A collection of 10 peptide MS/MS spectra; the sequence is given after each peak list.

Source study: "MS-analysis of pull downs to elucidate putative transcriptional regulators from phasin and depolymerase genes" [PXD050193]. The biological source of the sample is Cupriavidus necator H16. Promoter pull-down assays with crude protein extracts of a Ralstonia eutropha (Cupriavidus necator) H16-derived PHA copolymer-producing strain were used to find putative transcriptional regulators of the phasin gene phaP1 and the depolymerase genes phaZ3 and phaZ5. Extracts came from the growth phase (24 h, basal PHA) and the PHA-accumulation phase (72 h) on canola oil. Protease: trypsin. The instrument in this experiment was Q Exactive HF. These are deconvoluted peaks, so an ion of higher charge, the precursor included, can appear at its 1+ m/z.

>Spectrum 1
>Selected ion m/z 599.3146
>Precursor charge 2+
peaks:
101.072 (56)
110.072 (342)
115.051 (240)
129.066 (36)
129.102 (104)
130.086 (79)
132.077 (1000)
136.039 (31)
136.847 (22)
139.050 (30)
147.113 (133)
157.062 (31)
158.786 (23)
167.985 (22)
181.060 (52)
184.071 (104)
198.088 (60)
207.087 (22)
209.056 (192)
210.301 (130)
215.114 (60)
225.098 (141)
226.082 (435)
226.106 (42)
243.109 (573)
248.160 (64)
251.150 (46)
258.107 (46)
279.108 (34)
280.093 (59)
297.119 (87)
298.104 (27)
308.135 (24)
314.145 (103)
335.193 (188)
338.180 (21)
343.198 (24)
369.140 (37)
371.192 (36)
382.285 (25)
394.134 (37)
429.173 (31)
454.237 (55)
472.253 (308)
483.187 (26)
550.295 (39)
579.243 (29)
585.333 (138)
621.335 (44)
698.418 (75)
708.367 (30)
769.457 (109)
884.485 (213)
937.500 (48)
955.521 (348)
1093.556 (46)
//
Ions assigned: y1 147.113; y2 248.160; y3 335.193; y4 472.253; y5 585.333; y6 698.418; y7 769.457; y8 884.485; y9 955.521; b2 243.109; b3 314.145; b4 429.173; y1-H2O 129.102; y1-NH3 130.086; y4-H2O 454.237; b2-H2O 225.098; b2-NH3 226.082; b3-NH3 297.119; b5-NH3 483.187; b7-H2O 708.367; a2 215.114; int(IH) 251.150; int(ADA) 258.107; int(IHS) 338.180; int(ADAL) 371.192; imm. Q 101.072; imm. H 110.072
Peptide matches: {"NQADALIHSTK": "99%"}
Theoretical neutral mass: 1196.6149 Da
Error: -0.3 ppm
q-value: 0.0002

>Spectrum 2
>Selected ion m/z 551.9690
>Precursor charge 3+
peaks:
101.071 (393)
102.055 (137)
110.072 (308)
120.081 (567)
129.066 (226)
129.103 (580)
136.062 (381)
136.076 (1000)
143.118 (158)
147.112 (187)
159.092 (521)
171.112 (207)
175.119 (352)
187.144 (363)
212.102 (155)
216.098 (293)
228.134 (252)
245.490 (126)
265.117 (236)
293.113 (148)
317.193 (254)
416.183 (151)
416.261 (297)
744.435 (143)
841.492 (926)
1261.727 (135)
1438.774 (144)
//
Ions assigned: y1 175.119; y3 317.193; y4 416.261; y7 744.435; y8 841.492; b2 216.098; b4 416.183; imm. Q 101.071; imm. E 102.055
Peptide matches: {"NTEAVQVAPNTLVAAR": "90%"}
Theoretical neutral mass: 1652.8846 Da
Error: +0.4 ppm
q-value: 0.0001

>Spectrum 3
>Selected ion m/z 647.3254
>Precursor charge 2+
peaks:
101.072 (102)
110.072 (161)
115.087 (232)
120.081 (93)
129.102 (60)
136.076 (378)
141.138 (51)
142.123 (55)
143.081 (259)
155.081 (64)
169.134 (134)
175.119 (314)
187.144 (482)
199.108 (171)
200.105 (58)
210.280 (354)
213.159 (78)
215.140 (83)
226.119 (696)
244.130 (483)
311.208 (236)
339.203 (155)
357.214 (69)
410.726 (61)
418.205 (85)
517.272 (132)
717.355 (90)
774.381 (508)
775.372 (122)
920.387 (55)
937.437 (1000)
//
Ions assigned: y1 175.119; y3 418.205; y4 517.272; y6 717.355; y7 774.381; y8 937.437; b2 143.081; b3 244.130; b4 357.214; b3-H2O 226.119; b4-H2O 339.203; a2 115.087; int(TI-CO) 187.144; int(TI) 215.140; imm. Y 136.076
Peptide matches: {"AATIYGAEVNER": "99%"}
Theoretical neutral mass: 1292.6361 Da
Error: +0.1 ppm
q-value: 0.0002

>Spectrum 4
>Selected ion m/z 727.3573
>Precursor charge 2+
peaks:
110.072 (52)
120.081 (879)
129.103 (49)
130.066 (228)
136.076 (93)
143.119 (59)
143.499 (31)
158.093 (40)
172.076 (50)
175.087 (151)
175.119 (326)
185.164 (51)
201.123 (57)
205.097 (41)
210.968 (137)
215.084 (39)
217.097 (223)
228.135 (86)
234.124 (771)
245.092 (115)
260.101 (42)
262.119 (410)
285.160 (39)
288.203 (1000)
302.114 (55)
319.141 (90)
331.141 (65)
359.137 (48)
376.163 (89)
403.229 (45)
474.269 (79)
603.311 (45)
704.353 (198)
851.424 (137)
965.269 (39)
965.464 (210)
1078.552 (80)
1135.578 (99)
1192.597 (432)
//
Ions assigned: y1 175.119; y2 288.203; y3 403.229; y4 474.269; y5 603.311; y6 704.353; y7 851.424; y8 965.464; y9 1078.552; y10 1135.578; y11 1192.597; b2 262.119; b3 319.141; b4 376.163; y1-NH3 158.093; b2-NH3 245.092; b3-NH3 302.114; b4-NH3 359.137; a2 234.124; int(FG) 205.097; int(LN) 228.135; imm. F 120.081
Peptide matches: {"NFGGLNFTEADIR": "99%"}
Theoretical neutral mass: 1452.6997 Da
Error: +0.2 ppm
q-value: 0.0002

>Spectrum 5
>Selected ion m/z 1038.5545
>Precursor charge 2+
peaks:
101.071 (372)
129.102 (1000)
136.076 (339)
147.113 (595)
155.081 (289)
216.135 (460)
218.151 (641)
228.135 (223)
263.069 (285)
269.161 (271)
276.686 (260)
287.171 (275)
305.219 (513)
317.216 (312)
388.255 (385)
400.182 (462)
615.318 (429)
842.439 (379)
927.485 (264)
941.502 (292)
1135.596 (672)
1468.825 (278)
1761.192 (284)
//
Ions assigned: y1 147.113; y2 218.151; y3 317.216; y4 388.255; y11 1135.596; b2 216.135; b3 287.171; b6 615.318; b8 842.439; b9 941.502; y1-H2O 129.102; b3-H2O 269.161; int(LN) 228.135; int(M(ox)D) 263.069; int(AEQA) 400.182; imm. Q 101.071
Peptide matches: {"SKAEQALNVTLSAIM(ox)DAVAK": "90%"}
Theoretical neutral mass: 2075.0933 Da
Error: +0.6 ppm
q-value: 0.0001

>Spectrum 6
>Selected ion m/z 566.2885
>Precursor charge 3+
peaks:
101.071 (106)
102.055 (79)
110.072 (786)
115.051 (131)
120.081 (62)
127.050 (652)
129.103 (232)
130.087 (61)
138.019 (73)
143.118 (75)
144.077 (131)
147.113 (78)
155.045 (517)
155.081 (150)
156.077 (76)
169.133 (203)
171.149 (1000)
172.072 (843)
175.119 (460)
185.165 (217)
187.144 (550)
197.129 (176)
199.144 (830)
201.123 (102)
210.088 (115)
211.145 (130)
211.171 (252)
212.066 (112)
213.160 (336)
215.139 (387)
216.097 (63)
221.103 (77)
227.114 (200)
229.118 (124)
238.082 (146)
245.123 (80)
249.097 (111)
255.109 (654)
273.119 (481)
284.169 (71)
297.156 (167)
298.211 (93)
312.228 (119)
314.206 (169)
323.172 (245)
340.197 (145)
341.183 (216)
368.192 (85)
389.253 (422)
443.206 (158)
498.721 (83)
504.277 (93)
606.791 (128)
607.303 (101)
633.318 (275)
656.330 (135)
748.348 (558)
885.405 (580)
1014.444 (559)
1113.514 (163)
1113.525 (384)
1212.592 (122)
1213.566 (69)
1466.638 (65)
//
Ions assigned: y1 175.119; y3 389.253; y4 504.277; y5 633.318; y6 748.348; y7 885.405; y7^2+ 443.206; y8 1014.444; y9 1113.514; y10 1212.592; y10^2+ 606.791; y11^2+ 656.330; b2 172.072; b3 273.119; y8-H2O^2+ 498.721; b2-NH3 155.045; b3-H2O 255.109; b4-H2O 368.192; a2 144.077; a3 245.123; int(VV-CO) 171.149; int(LV-CO) 185.165; int(TL-CO) 187.144; int(TL-H2O) 197.129; int(VV) 199.144; int(VE-CO) 201.123; int(LV) 213.160; int(TL) 215.139; int(NT) 216.097; int(VE) 229.118; int(VVV) 298.211; int(LVV) 312.228; int(TLV) 314.206; imm. E 102.055; imm. H 110.072
Peptide matches: {"GNTLVVVEHDEDTIR": "99%"}
Theoretical neutral mass: 1695.8428 Da
Error: +0.5 ppm
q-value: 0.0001

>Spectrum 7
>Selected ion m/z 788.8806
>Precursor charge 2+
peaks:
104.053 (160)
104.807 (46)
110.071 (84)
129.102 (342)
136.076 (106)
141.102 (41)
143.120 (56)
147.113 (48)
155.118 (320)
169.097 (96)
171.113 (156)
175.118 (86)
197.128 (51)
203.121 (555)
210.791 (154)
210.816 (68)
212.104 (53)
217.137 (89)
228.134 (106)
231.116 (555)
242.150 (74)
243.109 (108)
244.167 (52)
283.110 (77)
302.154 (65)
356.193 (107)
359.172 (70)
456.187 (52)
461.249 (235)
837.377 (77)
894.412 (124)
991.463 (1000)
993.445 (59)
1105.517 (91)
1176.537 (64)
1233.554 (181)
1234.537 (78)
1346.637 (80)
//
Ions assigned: y1 175.118; y4 461.249; y8 837.377; y9 894.412; y10 991.463; y11 1105.517; y12 1176.537; y13 1233.554; y14 1346.637; b2 231.116; a2 203.121; int(IG-CO) 143.120; int(IG) 171.113; int(NP) 212.104; int(IGA) 242.150; int(GAN) 243.109; int(MIG) 302.154; int(IGAN) 356.193; imm. M 104.053
Peptide matches: {"VMIGANPGGGFDQTGR": "99%"}
Theoretical neutral mass: 1575.7464 Da
Error: +0.2 ppm
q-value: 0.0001

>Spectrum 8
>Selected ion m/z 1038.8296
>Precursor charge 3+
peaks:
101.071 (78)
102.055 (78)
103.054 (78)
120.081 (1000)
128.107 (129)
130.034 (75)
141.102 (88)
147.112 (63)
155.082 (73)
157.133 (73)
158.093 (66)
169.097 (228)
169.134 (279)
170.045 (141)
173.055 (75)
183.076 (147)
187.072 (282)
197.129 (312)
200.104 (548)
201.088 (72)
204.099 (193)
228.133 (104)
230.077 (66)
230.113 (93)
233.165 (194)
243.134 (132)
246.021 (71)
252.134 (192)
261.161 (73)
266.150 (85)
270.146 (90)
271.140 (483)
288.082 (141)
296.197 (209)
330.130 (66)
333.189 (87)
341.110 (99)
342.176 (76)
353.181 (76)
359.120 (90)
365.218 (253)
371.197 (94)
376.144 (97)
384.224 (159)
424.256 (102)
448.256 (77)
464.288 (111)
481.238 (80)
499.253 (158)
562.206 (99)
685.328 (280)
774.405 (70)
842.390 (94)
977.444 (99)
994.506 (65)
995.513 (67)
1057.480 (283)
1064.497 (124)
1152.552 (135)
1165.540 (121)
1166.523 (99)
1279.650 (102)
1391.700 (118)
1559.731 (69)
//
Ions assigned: y2 204.099; y4 376.144; y6 562.206; b2 200.104; b3 271.140; b4 384.224; b8 842.390; b10 1057.480; b14 1559.731; y2-NH3 187.072; y4-NH3 359.120; b2-NH3 183.076; b11-H2O 1152.552; int(PAP) 266.150; int(PVV) 296.197; int(AEE) 330.130; int(PAPV) 365.218; int(PVVQ) 424.256; int(PAPVV) 464.288; imm. Q 101.071; imm. E 102.055; imm. F 120.081
Peptide matches: {"AQAIAEEEQSLFIEPAPVVQATTEGEGDNA": "90%"}
Theoretical neutral mass: 3113.4677 Da
Error: -0.2 ppm
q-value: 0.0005

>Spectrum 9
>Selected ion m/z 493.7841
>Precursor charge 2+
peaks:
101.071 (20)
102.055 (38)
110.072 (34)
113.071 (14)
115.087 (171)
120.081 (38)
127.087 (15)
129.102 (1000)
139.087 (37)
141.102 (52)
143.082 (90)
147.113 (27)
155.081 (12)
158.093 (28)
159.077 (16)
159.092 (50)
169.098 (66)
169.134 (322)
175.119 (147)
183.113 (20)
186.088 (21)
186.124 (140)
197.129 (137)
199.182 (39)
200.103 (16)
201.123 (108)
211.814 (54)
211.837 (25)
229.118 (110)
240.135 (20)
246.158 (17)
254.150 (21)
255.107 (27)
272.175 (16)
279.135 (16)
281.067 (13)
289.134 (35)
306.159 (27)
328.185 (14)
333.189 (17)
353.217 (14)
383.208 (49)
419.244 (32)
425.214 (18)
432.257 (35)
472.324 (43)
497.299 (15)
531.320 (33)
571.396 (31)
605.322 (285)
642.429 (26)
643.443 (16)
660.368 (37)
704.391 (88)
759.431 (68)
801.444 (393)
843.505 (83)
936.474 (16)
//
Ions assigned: y1 175.119; y2 306.159; y3 419.244; y4 605.322; y5 704.391; y6 801.444; b2 186.124; y1-NH3 158.093; y2-NH3 289.134; b2-NH3 169.098; b4-NH3^2+ 183.113; int(PVW) 383.208; imm. W 159.092
Peptide matches: {"GKPVWIMR": "99%"}
Theoretical neutral mass: 985.5531 Da
Error: +0.5 ppm
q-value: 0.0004

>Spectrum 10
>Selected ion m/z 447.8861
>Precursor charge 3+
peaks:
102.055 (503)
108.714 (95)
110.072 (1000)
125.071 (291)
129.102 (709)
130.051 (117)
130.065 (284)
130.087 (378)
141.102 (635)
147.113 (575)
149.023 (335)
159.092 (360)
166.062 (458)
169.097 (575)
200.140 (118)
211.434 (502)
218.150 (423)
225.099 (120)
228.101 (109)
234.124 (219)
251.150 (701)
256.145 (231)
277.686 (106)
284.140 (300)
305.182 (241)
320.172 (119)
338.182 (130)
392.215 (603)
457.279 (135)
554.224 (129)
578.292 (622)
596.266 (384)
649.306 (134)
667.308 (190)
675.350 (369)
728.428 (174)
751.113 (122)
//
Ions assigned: y1 147.113; y2 218.150; y3 305.182; y4 392.215; y5 578.292; y6 675.350; b2 251.150; b3 338.182; b5 596.266; b6 667.308; y1-H2O 129.102; y1-NH3 130.087; y2-H2O 200.140; b3-H2O 320.172; int(AP-CO) 141.102; int(AP) 169.097; int(HS) 225.099; int(PW-CO) 256.145; int(PW) 284.140; imm. E 102.055; imm. H 110.072; imm. W 159.092
Peptide matches: {"IHSEEAPWSSAK": "99%"}
Theoretical neutral mass: 1340.6361 Da
Error: +0.3 ppm
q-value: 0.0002